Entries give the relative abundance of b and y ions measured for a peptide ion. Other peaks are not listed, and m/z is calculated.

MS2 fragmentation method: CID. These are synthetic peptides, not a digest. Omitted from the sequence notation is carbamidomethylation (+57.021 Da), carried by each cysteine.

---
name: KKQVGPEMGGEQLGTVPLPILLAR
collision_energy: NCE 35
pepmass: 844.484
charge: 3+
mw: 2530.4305
data:
  - peak_mz: 446.803
    height: 10
    ann: "y8(2+)"
  - peak_mz: 484.324
    height: 20
    ann: "b4"
  - peak_mz: 541.346
    height: 10
    ann: "b5"
  - peak_mz: 571.287
    height: 10
    ann: "b11(2+)"
  - peak_mz: 635.316
    height: 40
    ann: "b12(2+)"
  - peak_mz: 682.461
    height: 80
    ann: "y6"
  - peak_mz: 691.858
    height: 180
    ann: "b13(2+)"
  - peak_mz: 720.369
    height: 90
    ann: "b14(2+)"
  - peak_mz: 767.441
    height: 20
    ann: "b7"
  - peak_mz: 770.893
    height: 140
    ann: "b15(2+)"
  - peak_mz: 788.975
    height: 30
    ann: "y15(2+)"
  - peak_mz: 795.545
    height: 20
    ann: "y7"
  - peak_mz: 817.485
    height: 30
    ann: "y16(2+)"
  - peak_mz: 820.427
    height: 999
    ann: "b16(2+)"
  - peak_mz: 868.954
    height: 20
    ann: "b17(2+)"
  - peak_mz: 883.006
    height: 10
    ann: "y17(2+)"
  - peak_mz: 892.598
    height: 909
    ann: "y8"
  - peak_mz: 898.482
    height: 20
    ann: "b8"
  - peak_mz: 925.496
    height: 50
    ann: "b18(2+)"
  - peak_mz: 955.503
    height: 10
    ann: "b9"
  - peak_mz: 991.666
    height: 80
    ann: "y9"
  - peak_mz: 996.053
    height: 20
    ann: "y19(2+)"
  - peak_mz: 1012.524
    height: 10
    ann: "b10"
  - peak_mz: 1024.564
    height: 30
    ann: "y20(2+)"
  - peak_mz: 1030.564
    height: 10
    ann: "b20(2+)"
  - peak_mz: 1087.106
    height: 20
    ann: "b21(2+)"
  - peak_mz: 1092.714
    height: 60
    ann: "y10"
  - peak_mz: 1138.128
    height: 20
    ann: "y22(2+)"
  - peak_mz: 1141.567
    height: 20
    ann: "b11"
  - peak_mz: 1143.648
    height: 20
    ann: "b22(2+)"
  - peak_mz: 1149.735
    height: 130
    ann: "y11"
  - peak_mz: 1179.167
    height: 10
    ann: "b23(2+)"
  - peak_mz: 1202.175
    height: 10
    ann: "y23(2+)"
  - peak_mz: 1262.819
    height: 20
    ann: "y12"

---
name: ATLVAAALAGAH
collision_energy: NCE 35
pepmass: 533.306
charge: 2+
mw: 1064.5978
data:
  - peak_mz: 156.077
    height: 42
    ann: "y1"
  - peak_mz: 227.114
    height: 42
    ann: "y2"
  - peak_mz: 284.135
    height: 531
    ann: "y3"
  - peak_mz: 286.176
    height: 64
    ann: "b3"
  - peak_mz: 355.172
    height: 510
    ann: "y4"
  - peak_mz: 385.245
    height: 234
    ann: "b4"
  - peak_mz: 447.264
    height: 149
    ann: "y10(2+)"
  - peak_mz: 456.282
    height: 255
    ann: "b5"
  - peak_mz: 468.257
    height: 319
    ann: "y5"
  - peak_mz: 497.788
    height: 42
    ann: "y11(2+)"
  - peak_mz: 527.319
    height: 85
    ann: "b6"
  - peak_mz: 539.294
    height: 106
    ann: "y6"
  - peak_mz: 598.356
    height: 234
    ann: "b7"
  - peak_mz: 610.331
    height: 999
    ann: "y7"
  - peak_mz: 681.368
    height: 468
    ann: "y8"
  - peak_mz: 711.440
    height: 425
    ann: "b8"
  - peak_mz: 780.436
    height: 170
    ann: "y9"
  - peak_mz: 782.477
    height: 617
    ann: "b9"
  - peak_mz: 839.499
    height: 106
    ann: "b10"
  - peak_mz: 893.520
    height: 64
    ann: "y10"
  - peak_mz: 910.536
    height: 21
    ann: "b11"

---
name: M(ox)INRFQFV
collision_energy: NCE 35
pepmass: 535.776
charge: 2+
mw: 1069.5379
data:
  - peak_mz: 261.127
    height: 20
    ann: "b2"
  - peak_mz: 265.155
    height: 250
    ann: "y2"
  - peak_mz: 266.139
    height: 20
    ann: "b4(2+)"
  - peak_mz: 348.695
    height: 20
    ann: "y5(2+)"
  - peak_mz: 375.170
    height: 20
    ann: "b3"
  - peak_mz: 393.213
    height: 40
    ann: "y3"
  - peak_mz: 403.703
    height: 160
    ann: "b6(2+)"
  - peak_mz: 405.716
    height: 30
    ann: "y6(2+)"
  - peak_mz: 462.259
    height: 30
    ann: "y7(2+)"
  - peak_mz: 477.237
    height: 999
    ann: "b7(2+)"
  - peak_mz: 678.339
    height: 70
    ann: "b5"
  - peak_mz: 696.383
    height: 30
    ann: "y5"
  - peak_mz: 806.398
    height: 450
    ann: "b6"
  - peak_mz: 810.426
    height: 50
    ann: "y6"
  - peak_mz: 953.466
    height: 40
    ann: "b7"

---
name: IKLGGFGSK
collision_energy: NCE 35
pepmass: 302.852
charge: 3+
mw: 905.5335
data:
  - peak_mz: 146.087
    height: 20
    ann: "y3(2+)"
  - peak_mz: 147.113
    height: 20
    ann: "y1"
  - peak_mz: 219.621
    height: 60
    ann: "y4(2+)"
  - peak_mz: 234.145
    height: 20
    ann: "y2"
  - peak_mz: 235.160
    height: 10
    ann: "b5(2+)"
  - peak_mz: 242.186
    height: 50
    ann: "b2"
  - peak_mz: 291.166
    height: 230
    ann: "y3"
  - peak_mz: 308.694
    height: 10
    ann: "b6(2+)"
  - peak_mz: 333.184
    height: 320
    ann: "y7(2+)"
  - peak_mz: 397.232
    height: 999
    ann: "y8(2+)"
  - peak_mz: 438.235
    height: 20
    ann: "y4"
  - peak_mz: 469.313
    height: 10
    ann: "b5"
  - peak_mz: 495.256
    height: 30
    ann: "y5"
  - peak_mz: 552.278
    height: 30
    ann: "y6"

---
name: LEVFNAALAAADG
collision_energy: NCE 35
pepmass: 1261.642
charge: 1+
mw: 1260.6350
data:
  - peak_mz: 517.262
    height: 30
    ann: "y6"
  - peak_mz: 588.299
    height: 30
    ann: "y7"
  - peak_mz: 659.336
    height: 30
    ann: "y8"
  - peak_mz: 674.351
    height: 40
    ann: "b6"
  - peak_mz: 745.388
    height: 120
    ann: "b7"
  - peak_mz: 773.379
    height: 30
    ann: "y9"
  - peak_mz: 858.472
    height: 240
    ann: "b8"
  - peak_mz: 920.447
    height: 20
    ann: "y10"
  - peak_mz: 929.509
    height: 579
    ann: "b9"
  - peak_mz: 1000.546
    height: 899
    ann: "b10"
  - peak_mz: 1019.516
    height: 10
    ann: "y11"
  - peak_mz: 1071.583
    height: 959
    ann: "b11"
  - peak_mz: 1186.610
    height: 999
    ann: "b12"